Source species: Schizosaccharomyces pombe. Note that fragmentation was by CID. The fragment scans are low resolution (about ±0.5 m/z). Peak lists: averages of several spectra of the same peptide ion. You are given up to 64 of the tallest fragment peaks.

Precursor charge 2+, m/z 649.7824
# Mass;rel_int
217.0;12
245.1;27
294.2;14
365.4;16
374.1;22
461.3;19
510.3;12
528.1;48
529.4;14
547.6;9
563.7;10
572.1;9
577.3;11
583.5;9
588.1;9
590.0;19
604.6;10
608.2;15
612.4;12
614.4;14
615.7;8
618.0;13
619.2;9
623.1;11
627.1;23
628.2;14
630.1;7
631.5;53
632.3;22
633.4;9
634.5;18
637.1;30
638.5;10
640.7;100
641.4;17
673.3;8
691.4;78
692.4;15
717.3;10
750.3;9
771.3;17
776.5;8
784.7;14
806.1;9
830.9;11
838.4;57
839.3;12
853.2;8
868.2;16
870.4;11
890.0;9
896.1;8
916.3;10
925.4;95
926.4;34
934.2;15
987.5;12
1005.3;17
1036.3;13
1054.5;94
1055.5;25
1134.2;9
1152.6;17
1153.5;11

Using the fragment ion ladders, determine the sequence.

For precursor m/z 649.7824 and charge 2+: neutral mass 1297.550 Da.

y fragments, read from the C-terminus, starting with one water and one proton (19.018):
y2 294.2: +275.2 = maybe F + K/Q, or K/Q + M(+15.99); order not shown
y(n) 691.4: +397.2 = an unassigned stretch
y(n) 838.4: +147.0 = F
y(n) 925.4: +87.0 = S
y(n) 1054.5: +129.1 = E
Between the last y ion and the whole peptide (MH+): 244.1 = maybe D + E, or F + P, or L/I + M, or M(+15.99) + P; order not shown

b ladder, starting at 1.007 for a proton, read from the N-terminus:
b2 245.1: +244.1 = maybe D + E, or F + P, or L/I + M, or M(+15.99) + P; order not shown
b3 374.1: +129.0 = E
b4 461.3: +87.2 = S
b5 608.2: +146.9 = F
b6 771.3: +163.1 = Y
b(n) 1005.3: +234.0 = an unassigned stretch
b(n) 1152.6: +147.3 = F
Taking water and the last b ion from MH+ leaves 127.9 = K/Q

These steps get as far as {244.1}ESFY{234.0}F(K/Q), leaving the gaps open.

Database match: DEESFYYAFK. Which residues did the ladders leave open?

244.1 = DE (calculated 244.070)
234.0 = YA (calculated 234.100)
Total: 1297.550 Da calculated, 1297.550 Da from the precursor.

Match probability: 99%
Fragment assignments:
- a2, 217.0
- b2, 245.1
- y2, 294.2
- b3, 374.1
- b4, 461.3
- y4-H2O, 510.3
- y8++ or y4, 528.1
- b5, 608.2
- prec-H2O++, 640.7
- y5-H2O, 673.3
- y5, 691.4
- y5 isotope, 692.4
- b6, 771.3
- y6, 838.4
- y6 isotope, 839.3
- b7-H2O, 916.3
- y7, 925.4
- y7 isotope, 926.4
- b8, 1005.3
- y8, 1054.5
- y8 isotope, 1055.5
- b9, 1152.6
- b9 isotope, 1153.5